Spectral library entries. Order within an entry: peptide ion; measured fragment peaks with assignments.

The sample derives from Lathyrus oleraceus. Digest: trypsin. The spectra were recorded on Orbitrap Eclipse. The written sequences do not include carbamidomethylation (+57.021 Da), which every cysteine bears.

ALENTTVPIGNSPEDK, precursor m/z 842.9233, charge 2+
157.133; 9 a2
185.129; 4 b2
198.088; 1 internal-NT-H2O
216.098; 3 internal-NT
226.083; 2 internal-EN-H2O
244.093; 2 internal-EN
262.140; 2 y2
281.125; 2 internal-NSP-H2O
284.161; 1
299.136; 3 internal-NSP
309.120; 1
314.172; 2 b3
327.130; 3 internal-ENT-H2O
342.130; 1 internal-PED
345.141; 1 internal-ENT
357.178; 1 internal-LEN
382.210; 1 internal-PIGN
392.158; 1
398.205; 2
410.167; 3
428.175; 1 internal-NSPE
428.219; 1 b4
451.232; 1
452.215; 2
469.242; 3 internal-PIGNS
470.227; 2 y4-H2O
478.738; 2 y9(2+)
488.236; 11 y4
496.273; 1
509.237; 2
511.251; 2 b5-H2O
527.250; 2
529.262; 3 b5
557.259; 1 y5-H2O
575.268; 5 y5
577.261; 1
594.288; 4
595.277; 2
598.285; 2
612.300; 5 b6-H2O
613.287; 1 b6-NH3
630.308; 1 b6
667.339; 1
689.308; 2 y6
693.357; 3
694.340; 3
711.365; 5 b7-H2O
712.354; 3 b7-NH3
746.332; 14 y7
810.362; 6
828.371; 2
859.415; 3 y8
938.458; 6 y9-H2O
939.443; 4 y9-NH3
956.467; 100 y9
1055.534; 13 y10
1156.583; 11 y11
1257.631; 4 y12
1371.672; 3 y13
P(correct): 99%